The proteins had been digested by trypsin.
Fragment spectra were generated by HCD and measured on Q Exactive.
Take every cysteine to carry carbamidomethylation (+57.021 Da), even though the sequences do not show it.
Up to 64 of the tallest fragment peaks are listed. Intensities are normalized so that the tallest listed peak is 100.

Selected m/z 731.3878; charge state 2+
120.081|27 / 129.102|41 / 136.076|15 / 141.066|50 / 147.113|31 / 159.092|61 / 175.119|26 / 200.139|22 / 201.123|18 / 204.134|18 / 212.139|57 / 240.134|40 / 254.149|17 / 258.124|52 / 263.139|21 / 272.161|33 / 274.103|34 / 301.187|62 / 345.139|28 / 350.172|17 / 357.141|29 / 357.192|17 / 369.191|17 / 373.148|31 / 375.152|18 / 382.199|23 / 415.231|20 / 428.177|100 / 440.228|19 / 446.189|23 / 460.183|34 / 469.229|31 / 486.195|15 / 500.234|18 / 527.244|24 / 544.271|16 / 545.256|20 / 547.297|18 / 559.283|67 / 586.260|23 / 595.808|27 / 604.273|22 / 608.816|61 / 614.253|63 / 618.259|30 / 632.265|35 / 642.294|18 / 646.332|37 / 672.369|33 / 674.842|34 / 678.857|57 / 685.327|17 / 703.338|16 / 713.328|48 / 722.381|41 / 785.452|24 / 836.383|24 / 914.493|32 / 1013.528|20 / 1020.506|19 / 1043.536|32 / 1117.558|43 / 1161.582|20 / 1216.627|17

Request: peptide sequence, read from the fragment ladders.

For precursor m/z 731.3878 and charge 2+: neutral mass 1460.761 Da.

Series: y; read from: C-terminus; start: water plus a proton (19.018):
y1 147.113: +128.095 = K
y2 204.134: +57.021 = G
y3 301.187: +97.053 = P
y4 415.231: +114.044 = N
y5 544.271: +129.040 = E
y6 672.369: +128.098 = K
y7 785.452: +113.083 = L/I
y8 914.493: +129.041 = E
y9 1043.536: +129.043 = E
Delta mass, final y ion to intact peptide (MH+): 418.23 = an unresolved gap

b ladder, starting at 1.007 for a proton, read from the N-terminus:
b? 272.161: +271.154 = an unresolved gap
b? 1161.582: +889.421 = an unresolved gap
Spacing between the final b ion and MH+ minus water: 282.18 = an unresolved gap

From b 272.161, y 1043.536 and the neutral mass: 147.08 = F

These singly charged ions give only part of the sequence: <gap 271.154>FEELKENPGK. Mass does not tell L from I, so L stands for either.

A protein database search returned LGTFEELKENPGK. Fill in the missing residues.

LGT weighs 271.153, for the gap of 271.154.
The whole peptide comes to 1460.751 Da, against 1460.761 measured.

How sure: 0.90
Identified fragments: [(120.081, "imm. F"), (129.102, "y1-H2O"), (147.113, "y1"), (204.134, "y2"), (254.149, "b3-H2O"), (272.161, "b3"), (301.187, "y3"), (415.231, "y4"), (527.244, "y5-NH3"), (544.271, "y5"), (595.808, "y10(2+)"), (646.332, "y11(2+)"), (672.369, "y6"), (674.842, "y12(2+)"), (722.381, "p-H2O(2+)"), (785.452, "y7"), (914.493, "y8"), (1043.536, "y9"), (1161.582, "b10")]